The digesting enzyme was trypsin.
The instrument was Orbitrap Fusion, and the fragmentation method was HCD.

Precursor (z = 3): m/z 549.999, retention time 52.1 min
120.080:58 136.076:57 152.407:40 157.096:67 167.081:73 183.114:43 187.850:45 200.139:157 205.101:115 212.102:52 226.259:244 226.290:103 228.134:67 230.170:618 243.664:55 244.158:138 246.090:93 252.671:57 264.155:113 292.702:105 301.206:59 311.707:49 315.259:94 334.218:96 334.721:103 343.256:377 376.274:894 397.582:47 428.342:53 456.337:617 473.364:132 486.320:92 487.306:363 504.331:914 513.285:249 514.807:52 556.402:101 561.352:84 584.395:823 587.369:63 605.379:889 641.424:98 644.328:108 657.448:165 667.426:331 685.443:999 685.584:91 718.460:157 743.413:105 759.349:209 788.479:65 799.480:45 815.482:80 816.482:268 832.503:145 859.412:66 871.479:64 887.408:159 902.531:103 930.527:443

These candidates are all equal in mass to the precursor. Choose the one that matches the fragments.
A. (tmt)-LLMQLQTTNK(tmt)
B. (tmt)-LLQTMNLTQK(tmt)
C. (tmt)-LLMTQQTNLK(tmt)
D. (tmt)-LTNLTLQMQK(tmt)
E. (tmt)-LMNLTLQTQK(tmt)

It is B, (tmt)-LLQTMNLTQK(tmt). Matched b and y ions per candidate: 4 for A, 12 for B, 6 for C, 4 for D and 5 for E.

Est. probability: 0.99
Peak assignments: 200.139 = internal-NL-CO | 228.134 = internal-NL | 230.170 = intact tag | 244.158 = y2-NH3²⁺ | 246.090 = internal-MN | 252.671 = y2²⁺ | 315.259 = a1 | 343.256 = b1 | 376.274 = y1 | 428.342 = a2 | 456.337 = b2 | 486.320 = y2-H2O | 487.306 = y2-NH3 | 504.331 = y2 | 556.402 = a3 | 584.395 = b3 | 587.369 = y3-H2O | 605.379 = y3 | 657.448 = a4 | 667.426 = b4-H2O | 685.443 = b4 | 718.460 = y4 | 815.482 = y5-NH3 | 816.482 = b5 | 832.503 = y5 | 902.531 = a6 | 930.527 = b6